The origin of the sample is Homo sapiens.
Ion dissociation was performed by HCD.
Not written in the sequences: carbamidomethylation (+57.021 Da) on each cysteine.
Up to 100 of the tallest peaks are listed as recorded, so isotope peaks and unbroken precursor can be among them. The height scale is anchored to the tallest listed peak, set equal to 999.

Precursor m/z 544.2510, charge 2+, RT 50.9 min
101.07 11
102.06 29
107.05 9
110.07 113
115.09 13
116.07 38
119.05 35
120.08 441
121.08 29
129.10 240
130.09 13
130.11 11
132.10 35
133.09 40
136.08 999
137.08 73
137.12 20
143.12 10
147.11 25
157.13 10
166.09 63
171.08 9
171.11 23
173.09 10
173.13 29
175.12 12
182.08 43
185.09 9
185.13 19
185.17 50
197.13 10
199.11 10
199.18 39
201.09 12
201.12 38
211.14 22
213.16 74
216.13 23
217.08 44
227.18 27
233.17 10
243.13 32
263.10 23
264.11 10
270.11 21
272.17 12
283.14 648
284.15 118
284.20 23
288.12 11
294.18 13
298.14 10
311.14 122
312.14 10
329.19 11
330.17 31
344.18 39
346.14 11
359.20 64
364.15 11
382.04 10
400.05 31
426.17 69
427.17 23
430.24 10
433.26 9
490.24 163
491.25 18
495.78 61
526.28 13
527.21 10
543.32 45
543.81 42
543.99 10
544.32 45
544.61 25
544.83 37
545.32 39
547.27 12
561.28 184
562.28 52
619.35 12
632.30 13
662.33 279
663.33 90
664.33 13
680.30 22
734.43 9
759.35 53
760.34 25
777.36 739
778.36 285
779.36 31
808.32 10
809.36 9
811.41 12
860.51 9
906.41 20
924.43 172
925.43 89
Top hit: YFDTAMSRP 99%
Share of listed intensity explained: 73%; Bond coverage: 8 of 8; Precursor neutral mass: 1086.487 Da
Labelled peaks:
  116.07 y1
  120.08 F immonium
  121.08 F immonium M+1
  136.08 Y immonium
  137.08 Y immonium M+1
  173.09 internal TA
  217.08 internal DT
  263.10 internal FD
  264.11 internal FD M+1
  270.11 internal DTA-H2O
  272.17 y2
  283.14 a2
  284.15 a2 M+1
  288.12 internal DTA
  311.14 b2
  312.14 b2 M+1
  346.14 internal FDT-H2O
  359.20 y3
  364.15 internal FDT
  426.17 b3
  427.17 b3 M+1
  490.24 y4
  491.25 y4 M+1
  527.21 b4
  561.28 y5
  562.28 y5 M+1
  662.33 y6
  663.33 y6 M+1
  664.33 y6 M+2
  759.35 y7-H2O
  777.36 y7
  778.36 y7 M+1
  779.36 y7 M+2
  906.41 y8-H2O
  924.43 y8
  925.43 y8 M+1